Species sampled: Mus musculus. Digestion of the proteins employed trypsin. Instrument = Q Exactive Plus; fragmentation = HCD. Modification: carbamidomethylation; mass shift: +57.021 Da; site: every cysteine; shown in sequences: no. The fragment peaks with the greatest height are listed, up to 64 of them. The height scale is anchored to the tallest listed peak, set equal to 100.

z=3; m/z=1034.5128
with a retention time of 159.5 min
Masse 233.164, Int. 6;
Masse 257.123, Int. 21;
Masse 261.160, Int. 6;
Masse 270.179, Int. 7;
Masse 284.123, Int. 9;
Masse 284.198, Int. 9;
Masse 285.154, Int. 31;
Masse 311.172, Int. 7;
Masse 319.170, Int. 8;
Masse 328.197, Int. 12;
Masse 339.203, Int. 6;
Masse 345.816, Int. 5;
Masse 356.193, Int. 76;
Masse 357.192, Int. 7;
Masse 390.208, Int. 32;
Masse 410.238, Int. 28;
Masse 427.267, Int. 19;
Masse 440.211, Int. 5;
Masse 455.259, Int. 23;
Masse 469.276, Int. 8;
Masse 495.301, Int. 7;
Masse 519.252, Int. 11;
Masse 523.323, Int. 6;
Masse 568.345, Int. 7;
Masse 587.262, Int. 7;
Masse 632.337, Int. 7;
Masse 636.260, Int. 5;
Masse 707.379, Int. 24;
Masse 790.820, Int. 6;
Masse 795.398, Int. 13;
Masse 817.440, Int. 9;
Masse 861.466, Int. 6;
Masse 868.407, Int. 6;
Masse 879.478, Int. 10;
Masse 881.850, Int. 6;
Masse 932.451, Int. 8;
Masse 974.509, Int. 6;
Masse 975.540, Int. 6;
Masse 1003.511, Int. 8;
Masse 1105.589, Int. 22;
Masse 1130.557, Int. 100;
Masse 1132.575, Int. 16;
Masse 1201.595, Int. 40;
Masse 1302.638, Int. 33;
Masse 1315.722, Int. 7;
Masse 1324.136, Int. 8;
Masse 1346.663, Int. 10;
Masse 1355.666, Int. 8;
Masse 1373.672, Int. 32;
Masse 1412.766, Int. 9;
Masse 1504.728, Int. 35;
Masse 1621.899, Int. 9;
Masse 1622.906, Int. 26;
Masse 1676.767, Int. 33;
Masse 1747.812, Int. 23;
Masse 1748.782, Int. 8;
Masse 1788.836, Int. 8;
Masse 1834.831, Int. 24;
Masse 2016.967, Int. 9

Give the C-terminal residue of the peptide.
That is arginine (R).

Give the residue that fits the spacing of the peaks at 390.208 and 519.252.
Gap of 129.044 observed, consistent with residue mass 129.043 for glutamate (E).

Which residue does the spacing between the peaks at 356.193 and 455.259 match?
The observed gap, 99.066, agrees with the residue mass of valine (V), 99.068.

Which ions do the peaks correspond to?
internal GQA 257.123
internal AVL 284.198
b(3) 285.154
y(3) 319.170
a(4) 328.197
b(4) 356.193
y(4) 390.208
a(5) 427.267
b(5) 455.259
y(5) 519.252
b(6) 568.345
y(6) 632.337
y(7) 795.398
b(9)-H2O 879.478
y(8) 932.451
y(10) 1130.557
y(11) 1201.595
y(12) 1302.638
y(26) 2+ 1324.136
y(13)-H2O 1355.666
y(13) 1373.672
y(14) 1504.728
y(16) 1676.767
y(17) 1747.812
y(18) 1834.831

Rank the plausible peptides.
VGQAVLDTLEGALSAGDMATAPTHYLEAGSR
Probability: 99%

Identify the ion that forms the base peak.
That's y(10) at m/z 1130.557, in other words the last 10 residues (PTHYLEAGSR), charge 1+.

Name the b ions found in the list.
b3, b4, b5 and b6.

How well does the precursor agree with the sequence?
From the calculated m/z, 1034.5118, an error of +1.0 ppm follows.

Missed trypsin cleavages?
No site was missed.